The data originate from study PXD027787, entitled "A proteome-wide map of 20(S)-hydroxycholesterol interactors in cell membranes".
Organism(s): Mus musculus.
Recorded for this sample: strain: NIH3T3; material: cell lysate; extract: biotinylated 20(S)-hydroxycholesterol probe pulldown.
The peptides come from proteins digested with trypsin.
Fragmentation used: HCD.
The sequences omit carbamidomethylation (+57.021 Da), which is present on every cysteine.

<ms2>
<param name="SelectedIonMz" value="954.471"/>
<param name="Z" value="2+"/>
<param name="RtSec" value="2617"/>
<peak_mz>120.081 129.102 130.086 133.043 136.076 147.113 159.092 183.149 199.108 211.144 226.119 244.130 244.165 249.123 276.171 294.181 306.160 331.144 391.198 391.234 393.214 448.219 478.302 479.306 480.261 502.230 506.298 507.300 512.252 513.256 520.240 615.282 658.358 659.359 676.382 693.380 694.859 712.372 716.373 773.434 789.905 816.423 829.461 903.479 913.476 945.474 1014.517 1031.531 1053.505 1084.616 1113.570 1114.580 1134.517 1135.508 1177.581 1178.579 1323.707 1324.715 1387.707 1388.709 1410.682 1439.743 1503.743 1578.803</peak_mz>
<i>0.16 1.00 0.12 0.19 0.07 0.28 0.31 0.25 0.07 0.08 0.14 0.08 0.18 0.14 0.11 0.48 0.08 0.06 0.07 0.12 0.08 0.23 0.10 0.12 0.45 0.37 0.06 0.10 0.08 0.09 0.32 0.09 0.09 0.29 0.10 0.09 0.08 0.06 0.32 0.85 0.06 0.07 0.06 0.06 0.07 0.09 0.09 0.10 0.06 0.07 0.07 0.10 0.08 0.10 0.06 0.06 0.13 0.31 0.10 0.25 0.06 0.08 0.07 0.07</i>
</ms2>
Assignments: 147.113 = y1 +K; 294.181 = y2 +F; 480.261 = y3 +W; 676.382 = y5 +PV; 773.434 = y6 +P; 1031.531 = y8 +Q[Deamidated]E; 1178.579 = y9 +M[Oxidation]; 1388.709 = y11 +PL; 694.859 = y11^2; 1503.743 = y12 +D; 816.423 = y13^2 +K; 520.240 = b4; 1135.508 = b9; 129.102 = y1-H2O; 130.086 = y1-NH3; 276.171 = y2-H2O; 659.359 = y5-NH3; 1014.517 = y8-NH3; 502.230 = b4-H2O; 712.372 = b6-H2O; 1410.682 = b12-H2O; 249.123 = a2; 945.474 = parent-H2O^2; 183.149 = int. PL-CO; 211.144 = int. PL; 244.130 = int. KD; 391.198 = int. FKD; 120.081 = imm. F; 159.092 = imm. W
Match: EFKDPLM[Oxidation]Q[Deamidated]EPPVWFK (85%)
Modifications: oxidation on M7 and deamidation on Q8
Calculated monoisotopic mass: 1906.9175 Da
Intensity explained: 63%
Bond coverage: 10 of 14
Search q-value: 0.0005
Protein: Sigma intracellular receptor 2 (Tmem97, Q8VD00)
Residues: 53-67
Organism: Mus musculus
Residues whose order the peaks leave open: E1-F2, P5-L6, Q8-E9, P11-V12